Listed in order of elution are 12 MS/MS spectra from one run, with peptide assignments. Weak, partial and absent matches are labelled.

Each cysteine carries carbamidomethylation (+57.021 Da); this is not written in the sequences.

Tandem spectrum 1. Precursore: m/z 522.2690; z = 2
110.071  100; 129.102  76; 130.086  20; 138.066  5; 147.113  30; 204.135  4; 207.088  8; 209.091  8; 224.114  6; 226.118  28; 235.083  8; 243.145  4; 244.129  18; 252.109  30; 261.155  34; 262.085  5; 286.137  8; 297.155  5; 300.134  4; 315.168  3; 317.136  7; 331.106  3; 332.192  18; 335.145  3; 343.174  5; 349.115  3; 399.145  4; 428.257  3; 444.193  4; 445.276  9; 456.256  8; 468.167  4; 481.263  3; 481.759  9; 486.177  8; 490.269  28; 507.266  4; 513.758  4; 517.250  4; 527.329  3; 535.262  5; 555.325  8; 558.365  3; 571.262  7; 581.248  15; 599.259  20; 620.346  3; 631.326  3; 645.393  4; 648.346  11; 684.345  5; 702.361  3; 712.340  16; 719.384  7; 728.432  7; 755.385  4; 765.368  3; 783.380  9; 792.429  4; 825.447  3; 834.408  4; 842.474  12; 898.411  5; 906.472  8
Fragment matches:
* 147.113 = y1 +K
* 261.155 = y2 +N
* 332.192 = y3 +A
* 445.276 = y4 +L
* 558.365 = y5 +I
* 645.393 = y6 +S
* 792.429 = y7 +M(ox)
* 906.472 = y8 +N
* 252.109 = b2 +HN
* 399.145 = b3 +M(ox)
* 486.177 = b4 +S
* 599.259 = b5 +I
* 300.134 = b5^2
* 712.340 = b6 +L
* 783.380 = b7 +A
* 129.102 = y1-18
* 130.086 = y1-17
* 243.145 = y2-18
* 244.129 = y2-17
* 315.168 = y3-17
* 728.432 = y7-64
* 842.474 = y8-64
* 235.083 = b2-17
* 335.145 = b3-64
* 468.167 = b4-18
* 535.262 = b5-64
* 581.248 = b5-18
* 648.346 = b6-64
* 719.384 = b7-64
* 765.368 = b7-18
* 224.114 = a2
* 571.262 = a5
* 684.345 = a6
* 755.385 = a7
* 490.269 = prec-64^2
* 513.758 = prec-17^2
* 262.085 = NM(ox) internal
* 331.106 = NM(ox)S-18 internal
* 349.115 = NM(ox)S internal
* 110.071 = immonium H
Candidate: HNM(ox)SILANK
ID confidence: very high, 99%
Other possibilities: -

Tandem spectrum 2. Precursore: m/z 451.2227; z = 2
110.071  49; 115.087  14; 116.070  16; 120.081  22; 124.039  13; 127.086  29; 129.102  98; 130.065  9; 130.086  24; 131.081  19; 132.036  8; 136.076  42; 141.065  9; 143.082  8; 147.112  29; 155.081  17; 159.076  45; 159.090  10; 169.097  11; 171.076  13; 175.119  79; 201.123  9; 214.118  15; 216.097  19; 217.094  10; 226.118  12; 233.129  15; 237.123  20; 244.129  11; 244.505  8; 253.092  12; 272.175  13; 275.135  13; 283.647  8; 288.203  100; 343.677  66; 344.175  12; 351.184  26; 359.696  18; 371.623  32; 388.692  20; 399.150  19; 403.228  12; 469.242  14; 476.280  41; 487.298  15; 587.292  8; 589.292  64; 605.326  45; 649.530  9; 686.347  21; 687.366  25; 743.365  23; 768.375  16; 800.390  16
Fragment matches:
* 175.119 = y1 +R
* 288.203 = y2 +L
* 403.228 = y3 +D
* 589.292 = y5 +GE
* 686.347 = y6 +P
* 343.677 = y6^2
* 743.365 = y7 +G
* 800.390 = y8 +G
* 159.076 = b2 +TG
* 216.097 = b3 +G
* 141.065 = b2-18
* 131.081 = a2
* 399.150 = PGED internal
Candidate: TGGPGEDLR
ID confidence: very high, 99%
Other possibilities: -

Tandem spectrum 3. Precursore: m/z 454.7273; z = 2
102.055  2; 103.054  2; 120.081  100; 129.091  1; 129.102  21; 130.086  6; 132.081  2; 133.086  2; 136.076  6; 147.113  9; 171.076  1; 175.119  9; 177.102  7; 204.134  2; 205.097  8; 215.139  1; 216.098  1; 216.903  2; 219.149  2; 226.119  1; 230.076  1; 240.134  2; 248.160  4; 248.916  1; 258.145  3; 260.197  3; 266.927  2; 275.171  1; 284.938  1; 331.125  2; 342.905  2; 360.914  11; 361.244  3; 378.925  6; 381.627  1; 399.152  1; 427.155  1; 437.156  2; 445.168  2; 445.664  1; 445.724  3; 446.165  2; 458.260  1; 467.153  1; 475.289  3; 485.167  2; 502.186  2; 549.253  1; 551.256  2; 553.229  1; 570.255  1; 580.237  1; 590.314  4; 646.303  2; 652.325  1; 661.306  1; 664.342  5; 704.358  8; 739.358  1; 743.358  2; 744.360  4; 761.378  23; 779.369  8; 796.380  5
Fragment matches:
* 147.113 = y1 +K
* 260.197 = y2 +L
* 361.244 = y3 +T
* 475.289 = y4 +N
* 590.314 = y5 +D
* 704.358 = y6 +N
* 761.378 = y7 +G
* 205.097 = b2 +FG
* 129.102 = y1-18
* 130.086 = y1-17
* 458.260 = y4-17
* 177.102 = a2
* 445.724 = prec-18^2
* 215.139 = TL internal
* 216.098 = NT internal
* 230.076 = ND internal
* 331.125 = DNT internal
* 445.168 = NDNT internal
* 120.081 = immonium F
Candidate: FGNDNTLK
ID confidence: very high, 99%
Other possibilities: -

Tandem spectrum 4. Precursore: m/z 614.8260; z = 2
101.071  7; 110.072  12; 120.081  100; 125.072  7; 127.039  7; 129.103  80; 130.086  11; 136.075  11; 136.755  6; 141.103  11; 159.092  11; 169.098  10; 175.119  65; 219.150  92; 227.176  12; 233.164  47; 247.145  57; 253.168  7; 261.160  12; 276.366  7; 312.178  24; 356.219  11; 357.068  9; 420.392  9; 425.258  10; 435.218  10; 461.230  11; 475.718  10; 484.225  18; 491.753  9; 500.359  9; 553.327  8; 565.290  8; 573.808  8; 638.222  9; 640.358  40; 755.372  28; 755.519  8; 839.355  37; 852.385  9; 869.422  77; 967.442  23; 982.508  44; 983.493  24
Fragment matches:
* 175.119 = y1 +R
* 312.178 = y2 +H
* 425.258 = y3 +L
* 553.327 = y4 +Q
* 640.358 = y5 +S
* 755.372 = y6 +D
* 869.422 = y7 +N
* 435.218 = y7^2
* 982.508 = y8 +I
* 491.753 = y8^2
* 565.290 = y9^2 +F
* 247.145 = b2 +VF
* 852.385 = y7-17
* 219.150 = a2
* 233.164 = FI-28 internal
* 261.160 = FI internal
* 101.071 = immonium Q
* 110.072 = immonium H
* 120.081 = immonium F
Candidate: VFINDSQLHR
ID confidence: very high, 99%
Other possibilities: -

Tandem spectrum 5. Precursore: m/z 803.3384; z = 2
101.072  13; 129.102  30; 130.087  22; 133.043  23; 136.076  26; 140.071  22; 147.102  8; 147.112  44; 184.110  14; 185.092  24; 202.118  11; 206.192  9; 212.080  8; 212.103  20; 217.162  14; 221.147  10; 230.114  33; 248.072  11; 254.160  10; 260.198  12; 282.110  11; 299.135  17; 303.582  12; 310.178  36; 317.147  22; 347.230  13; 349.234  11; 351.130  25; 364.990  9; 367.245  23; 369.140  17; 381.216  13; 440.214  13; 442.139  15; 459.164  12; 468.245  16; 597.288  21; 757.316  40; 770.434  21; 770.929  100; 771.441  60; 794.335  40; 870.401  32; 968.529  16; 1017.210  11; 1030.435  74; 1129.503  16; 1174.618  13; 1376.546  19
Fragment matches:
* 147.112 = y1 +K
* 310.178 = y2 +Y
* 381.216 = y3 +A
* 468.245 = y4 +S
* 597.288 = y5 +E
* 757.316 = y6 +C
* 870.401 = y7 +L
* 1030.435 = y8 +C
* 1129.503 = y9 +V
* 1376.546 = y11 +SC
* 230.114 = b2 +QT
* 317.147 = b3 +S
* 129.102 = y1-18
* 130.087 = y1-17
* 212.103 = b2-18
* 299.135 = b3-18
* 459.164 = b4-18
* 101.072 = a1
* 202.118 = a2
* 794.335 = prec-18^2
* 248.072 = SC internal
* 133.043 = immonium C(cam)
* 136.076 = immonium Y
Candidate: QTSCVCLCESAYK
ID confidence: very high, 99%
Other possibilities: -

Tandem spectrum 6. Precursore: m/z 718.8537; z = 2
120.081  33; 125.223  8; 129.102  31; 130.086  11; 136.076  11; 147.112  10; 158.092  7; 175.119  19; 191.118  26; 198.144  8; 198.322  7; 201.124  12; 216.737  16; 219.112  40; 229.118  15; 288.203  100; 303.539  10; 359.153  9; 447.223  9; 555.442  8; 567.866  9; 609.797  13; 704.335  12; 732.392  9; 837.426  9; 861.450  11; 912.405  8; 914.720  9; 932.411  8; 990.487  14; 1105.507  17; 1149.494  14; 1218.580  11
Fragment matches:
* 175.119 = y1 +R
* 288.203 = y2 +I
* 732.392 = y6
* 861.450 = y7 +E
* 990.487 = y8 +E
* 1105.507 = y9 +D
* 1218.580 = y10 +L
* 609.797 = y10^2
* 219.112 = b2 +FA
* 447.223 = b4 +LD
* 1149.494 = b10
* 158.092 = y1-17
* 191.118 = a2
* 201.124 = LD-28 internal
* 229.118 = LD internal
* 120.081 = immonium F
Candidate: FALDEESNKDIR
ID confidence: very high, 99%
Other possibilities: -

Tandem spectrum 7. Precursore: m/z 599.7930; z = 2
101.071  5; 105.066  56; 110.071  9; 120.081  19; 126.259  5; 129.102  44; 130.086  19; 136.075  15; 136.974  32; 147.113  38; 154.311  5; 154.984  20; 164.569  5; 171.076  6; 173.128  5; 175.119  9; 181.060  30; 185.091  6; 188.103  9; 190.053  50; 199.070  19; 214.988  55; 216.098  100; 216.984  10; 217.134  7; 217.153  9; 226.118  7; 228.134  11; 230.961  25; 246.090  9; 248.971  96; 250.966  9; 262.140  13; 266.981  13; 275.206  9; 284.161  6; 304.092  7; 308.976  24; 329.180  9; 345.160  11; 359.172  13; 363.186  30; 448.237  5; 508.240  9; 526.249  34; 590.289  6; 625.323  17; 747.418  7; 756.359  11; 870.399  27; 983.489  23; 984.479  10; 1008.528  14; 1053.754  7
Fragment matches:
* 147.113 = y1 +K
* 262.140 = y2 +D
* 363.186 = y3 +T
* 526.249 = y4 +Y
* 625.323 = y5 +V
* 756.359 = y6 +M
* 870.399 = y7 +N
* 983.489 = y8 +L
* 216.098 = b2 +SQ
* 329.180 = b3 +L
* 129.102 = y1-18
* 130.086 = y1-17
* 508.240 = y4-18
* 199.070 = b2-17
* 188.103 = a2
* 345.160 = NMV internal
* 359.172 = LNM internal
* 101.071 = immonium Q
* 136.075 = immonium Y
Candidate: SQLNMVYTDK
ID confidence: very high, 99%
Other possibilities: -

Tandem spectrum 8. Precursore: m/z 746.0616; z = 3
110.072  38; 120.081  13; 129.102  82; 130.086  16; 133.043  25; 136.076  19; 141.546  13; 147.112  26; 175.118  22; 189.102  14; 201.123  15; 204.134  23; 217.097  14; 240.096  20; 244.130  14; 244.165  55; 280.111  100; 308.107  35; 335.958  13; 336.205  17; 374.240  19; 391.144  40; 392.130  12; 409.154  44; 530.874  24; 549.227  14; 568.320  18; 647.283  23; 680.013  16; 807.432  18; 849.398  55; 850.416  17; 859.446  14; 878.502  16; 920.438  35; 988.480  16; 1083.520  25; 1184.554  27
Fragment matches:
* 147.112 = y1 +K
* 204.134 = y2 +G
* 374.240 = y4 +GI
* 568.320 = y6 +GH
* 859.446 = y8 +YQ
* 988.480 = y9 +E
* 807.432 = b7
* 129.102 = y1-18
* 130.086 = y1-17
* 110.072 = immonium H
* 136.076 = immonium Y
Candidate: KAHIEDIVVDKEYQGHGIGK
ID confidence: high, 90%
Other possibilities: -

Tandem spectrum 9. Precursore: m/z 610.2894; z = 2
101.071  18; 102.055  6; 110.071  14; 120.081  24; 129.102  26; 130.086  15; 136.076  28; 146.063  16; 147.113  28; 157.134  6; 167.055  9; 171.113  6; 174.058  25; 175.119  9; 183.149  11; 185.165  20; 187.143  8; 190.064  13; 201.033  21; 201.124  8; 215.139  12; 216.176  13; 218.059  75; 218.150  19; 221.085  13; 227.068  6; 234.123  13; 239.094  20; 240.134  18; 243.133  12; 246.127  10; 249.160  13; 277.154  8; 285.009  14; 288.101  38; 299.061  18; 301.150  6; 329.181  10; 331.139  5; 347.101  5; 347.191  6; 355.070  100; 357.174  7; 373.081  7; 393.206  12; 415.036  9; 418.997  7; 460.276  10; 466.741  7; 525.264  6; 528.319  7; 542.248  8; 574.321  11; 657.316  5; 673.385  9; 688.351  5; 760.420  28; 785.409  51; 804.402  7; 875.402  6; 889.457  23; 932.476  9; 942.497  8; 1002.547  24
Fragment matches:
* 147.113 = y1 +K
* 528.319 = y4 +QRP
* 688.351 = y5 +C
* 785.409 = y6 +P
* 393.206 = y6^2
* 932.476 = y7 +F
* 466.741 = y7^2
* 174.058 = b1 +(ac)-M
* 288.101 = b2 +N
* 129.102 = y1-18
* 130.086 = y1-17
* 146.063 = a1
* 542.248 = PCQR internal
* 101.071 = immonium Q
* 120.081 = immonium F
Candidate: (ac)-MNFPCQRPK
ID confidence: very high, 99%
Other possibilities: -

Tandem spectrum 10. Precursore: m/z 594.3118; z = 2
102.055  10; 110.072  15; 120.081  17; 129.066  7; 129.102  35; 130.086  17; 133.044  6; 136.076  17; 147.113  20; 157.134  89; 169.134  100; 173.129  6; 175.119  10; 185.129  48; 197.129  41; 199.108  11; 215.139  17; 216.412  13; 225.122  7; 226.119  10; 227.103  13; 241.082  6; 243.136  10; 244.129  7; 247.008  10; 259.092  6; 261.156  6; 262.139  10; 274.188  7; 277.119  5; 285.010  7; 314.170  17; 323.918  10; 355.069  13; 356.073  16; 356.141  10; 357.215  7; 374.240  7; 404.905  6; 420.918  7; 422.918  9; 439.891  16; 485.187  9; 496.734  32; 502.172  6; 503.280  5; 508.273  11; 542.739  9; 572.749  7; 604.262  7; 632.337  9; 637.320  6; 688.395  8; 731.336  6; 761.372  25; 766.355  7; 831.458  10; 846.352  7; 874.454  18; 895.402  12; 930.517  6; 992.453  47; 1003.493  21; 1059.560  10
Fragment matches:
* 147.113 = y1 +K
* 374.240 = y3 +NI
* 503.280 = y4 +E
* 761.372 = y6 +EE
* 874.454 = y7 +I
* 1003.493 = y8 +E
* 185.129 = b2 +AL
* 314.170 = b3 +E
* 129.102 = y1-18
* 130.086 = y1-17
* 357.215 = y3-17
* 157.134 = a2
* 102.055 = immonium E
Candidate: ALEIEEENIK
ID confidence: very high, 98%
Other possibilities: -

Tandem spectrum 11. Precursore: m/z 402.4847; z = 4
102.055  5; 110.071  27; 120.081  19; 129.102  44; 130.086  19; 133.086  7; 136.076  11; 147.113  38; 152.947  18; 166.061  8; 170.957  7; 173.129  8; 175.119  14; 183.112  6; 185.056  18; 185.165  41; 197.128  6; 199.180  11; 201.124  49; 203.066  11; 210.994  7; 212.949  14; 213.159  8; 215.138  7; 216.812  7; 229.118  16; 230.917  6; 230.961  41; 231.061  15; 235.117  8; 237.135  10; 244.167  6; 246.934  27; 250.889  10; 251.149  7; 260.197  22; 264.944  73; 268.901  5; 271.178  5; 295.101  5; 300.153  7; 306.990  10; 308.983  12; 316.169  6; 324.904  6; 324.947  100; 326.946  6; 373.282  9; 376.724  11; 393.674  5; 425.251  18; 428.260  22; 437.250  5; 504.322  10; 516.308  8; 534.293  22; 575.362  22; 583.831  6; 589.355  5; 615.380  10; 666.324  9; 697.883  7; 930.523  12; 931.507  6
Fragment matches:
* 147.113 = y1 +K
* 260.197 = y2 +I
* 437.250 = y7^2
* 930.523 = y8 +G
* 534.293 = y9^2 +H
* 583.831 = y10^2 +V
* 697.883 = y12^2 +DI
* 213.159 = b2 +VI
* 129.102 = y1-18
* 130.086 = y1-17
* 185.165 = a2
* 102.055 = immonium E
* 110.071 = immonium H
Candidate: VIDIVHGINKEEIK
ID confidence: very high, 99%
Other possibilities: -

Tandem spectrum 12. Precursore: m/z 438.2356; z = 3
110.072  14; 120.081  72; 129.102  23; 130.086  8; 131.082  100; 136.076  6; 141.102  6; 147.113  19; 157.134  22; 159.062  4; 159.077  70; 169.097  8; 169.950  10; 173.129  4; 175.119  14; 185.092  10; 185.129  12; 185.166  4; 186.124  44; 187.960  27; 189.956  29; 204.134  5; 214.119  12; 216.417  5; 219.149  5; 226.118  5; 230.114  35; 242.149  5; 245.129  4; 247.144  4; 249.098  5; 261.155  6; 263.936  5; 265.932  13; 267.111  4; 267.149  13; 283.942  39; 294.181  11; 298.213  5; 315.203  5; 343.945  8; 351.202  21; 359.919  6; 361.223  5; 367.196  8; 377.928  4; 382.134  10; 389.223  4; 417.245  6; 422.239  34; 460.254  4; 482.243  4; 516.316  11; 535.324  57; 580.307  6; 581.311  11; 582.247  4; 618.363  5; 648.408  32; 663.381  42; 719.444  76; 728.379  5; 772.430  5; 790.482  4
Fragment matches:
* 147.113 = y1 +K
* 261.155 = y2 +N
* 131.082 = y2^2
* 618.363 = y5 +PFL
* 129.102 = y1-18
* 130.086 = y1-17
* 351.202 = y6-18^2
* 382.134 = DEH internal
* 110.072 = immonium H
* 120.081 = immonium F
Candidate: IDEHVTPFLNK
ID confidence: moderate, 75%
Other possibilities: -

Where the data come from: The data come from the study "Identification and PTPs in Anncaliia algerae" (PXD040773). The sample analysed here came from Anncaliia algerae. Sample details: material: purified polar tubes from germinated spores; extract: 2.5% SDS extract. The peptides come from proteins digested with trypsin. Mass spectrometer Q Exactive HF, fragmentation HCD.